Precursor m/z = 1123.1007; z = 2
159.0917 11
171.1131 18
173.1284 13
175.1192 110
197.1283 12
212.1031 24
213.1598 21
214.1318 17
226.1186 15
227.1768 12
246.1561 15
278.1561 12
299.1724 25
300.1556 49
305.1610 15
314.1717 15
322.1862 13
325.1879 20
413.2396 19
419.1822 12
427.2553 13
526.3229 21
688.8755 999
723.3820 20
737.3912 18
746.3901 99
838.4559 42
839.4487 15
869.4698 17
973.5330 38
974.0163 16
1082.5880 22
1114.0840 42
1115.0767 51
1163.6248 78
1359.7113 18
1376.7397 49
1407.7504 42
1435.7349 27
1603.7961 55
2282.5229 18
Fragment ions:
- y1, 175.1192
- y2, 322.1862
- y7, 838.4559
- y10, 1163.6248
- y12, 1376.7397
- y12^2, 688.8755
- y13^2, 746.3901
- y17^2, 973.5330
- b2, 171.1131
- b3, 300.1556
- b4, 413.2396
- b5, 526.3229
- b8, 869.4698
- b10, 1082.5880
- b13, 1407.7504
- y2-NH3, 305.1610
- y12-NH3, 1359.7113
- y13-H2O^2, 737.3912
- y14-NH3, 1603.7961
- precursor-H2O^2, 1114.0840
- PV internal, 197.1283
- LV internal, 213.1598
- GR internal, 214.1318
- IL internal, 227.1768
- AEI internal, 314.1717
- AEIL internal, 427.2553
ID: VAEILVEN(+0.98)GRPVEFGQALFR
Match probability: 0.99
Other possibilities: none
Modified residues: deamidation on N8 | Elemental formula: C102H161N27O30 | Theoretical neutral mass: 2244.1903 Da | Mass error: -1.5 ppm | Bond coverage: 10 of 19 | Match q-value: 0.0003 | Measured neutral mass: 2244.187 Da | Stretches of unproven order: V1-A2, V6-E7, G9-R10, P11-E13, F14-L18

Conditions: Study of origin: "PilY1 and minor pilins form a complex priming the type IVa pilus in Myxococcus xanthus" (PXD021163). Organism of origin: Myxococcus xanthus DK 1622. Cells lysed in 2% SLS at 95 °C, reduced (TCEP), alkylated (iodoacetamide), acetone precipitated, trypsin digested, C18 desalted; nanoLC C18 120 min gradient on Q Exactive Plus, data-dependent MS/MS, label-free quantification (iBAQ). Sample details: strain: DK1622 derivative. Digest: trypsin.